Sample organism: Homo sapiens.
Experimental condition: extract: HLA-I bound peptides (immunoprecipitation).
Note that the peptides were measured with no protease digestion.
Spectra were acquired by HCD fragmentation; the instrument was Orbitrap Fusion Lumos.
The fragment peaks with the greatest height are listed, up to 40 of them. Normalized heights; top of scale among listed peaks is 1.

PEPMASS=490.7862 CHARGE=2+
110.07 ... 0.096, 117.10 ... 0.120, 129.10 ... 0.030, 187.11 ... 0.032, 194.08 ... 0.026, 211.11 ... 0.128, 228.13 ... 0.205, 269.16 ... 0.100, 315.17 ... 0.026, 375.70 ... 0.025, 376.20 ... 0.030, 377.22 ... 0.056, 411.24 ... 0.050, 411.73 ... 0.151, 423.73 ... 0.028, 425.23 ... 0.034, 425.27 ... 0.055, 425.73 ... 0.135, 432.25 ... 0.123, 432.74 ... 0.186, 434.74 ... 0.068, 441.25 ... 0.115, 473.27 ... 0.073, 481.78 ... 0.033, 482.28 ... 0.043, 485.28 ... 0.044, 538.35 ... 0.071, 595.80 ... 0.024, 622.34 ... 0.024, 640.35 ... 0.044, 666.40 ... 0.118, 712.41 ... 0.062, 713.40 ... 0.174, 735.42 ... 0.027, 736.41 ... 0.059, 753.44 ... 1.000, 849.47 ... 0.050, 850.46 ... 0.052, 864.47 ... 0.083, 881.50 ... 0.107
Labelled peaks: y2 +HI 269.16 | y3 +R 425.27 | y4 +L 538.35 | y5 +Q 666.40 | y6 +S 753.44 | y6^2 377.22 | y7 +Q 881.50 | y7^2 441.25 | b2 +VQ 228.13 | b3 +S 315.17 | b6 +QLR 712.41 | b7 +H 849.47 | y6-18 735.42 | y6-17 736.41 | y7-17 864.47 | y7-18^2 432.25 | y7-17^2 432.74 | b2-17 211.11 | precursor-18^2 481.78 | precursor-17^2 482.28 | internal SQLR 485.28 | imm. H 110.07
Call: VQSQLRHI, probability 99%
Calculated monoisotopic mass: 979.5563 Da | Error: +1.6 ppm | Matched intensity: 71% | Backbone bonds with an ion: 7 of 7 | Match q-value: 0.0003 | Source protein: Protein transport protein Sec23B (SEC23B, Q15437) | Taxon: Homo sapiens